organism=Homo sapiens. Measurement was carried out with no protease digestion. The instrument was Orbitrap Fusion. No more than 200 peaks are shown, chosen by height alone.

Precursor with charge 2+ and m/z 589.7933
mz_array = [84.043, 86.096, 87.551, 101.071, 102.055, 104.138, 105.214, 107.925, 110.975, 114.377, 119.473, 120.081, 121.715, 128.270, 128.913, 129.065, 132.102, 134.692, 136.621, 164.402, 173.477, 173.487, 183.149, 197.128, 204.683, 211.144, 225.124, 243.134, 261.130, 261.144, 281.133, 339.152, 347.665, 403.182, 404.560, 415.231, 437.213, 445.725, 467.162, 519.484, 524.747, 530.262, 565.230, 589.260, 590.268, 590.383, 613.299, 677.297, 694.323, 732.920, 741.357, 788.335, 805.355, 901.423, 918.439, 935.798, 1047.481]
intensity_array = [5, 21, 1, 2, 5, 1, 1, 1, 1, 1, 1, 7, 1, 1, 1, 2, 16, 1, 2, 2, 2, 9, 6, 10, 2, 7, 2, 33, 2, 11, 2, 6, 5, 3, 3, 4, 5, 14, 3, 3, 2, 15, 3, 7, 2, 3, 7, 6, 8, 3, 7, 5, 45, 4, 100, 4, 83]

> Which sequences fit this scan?
PLFGDM[+15.9949]QIEL, 99%

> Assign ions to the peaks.
918.439: b8, 1047.481: b9, 805.355: b7, 243.134: y2-H2O, 86.096: Imm-L/I, 132.102: y1, 530.262: b5, 261.144: y2, 211.144: b2, 120.081: Imm-F, 741.357: b7-CH4SO, 613.299: b6-CH4SO, 183.149: a2, 677.297: b6, 84.043: Imm-E-H2O, 102.055: Imm-E, 788.335: b7-NH3, 415.231: b4, 467.162: internal FGDM[+15.9949], 101.071: Imm-Q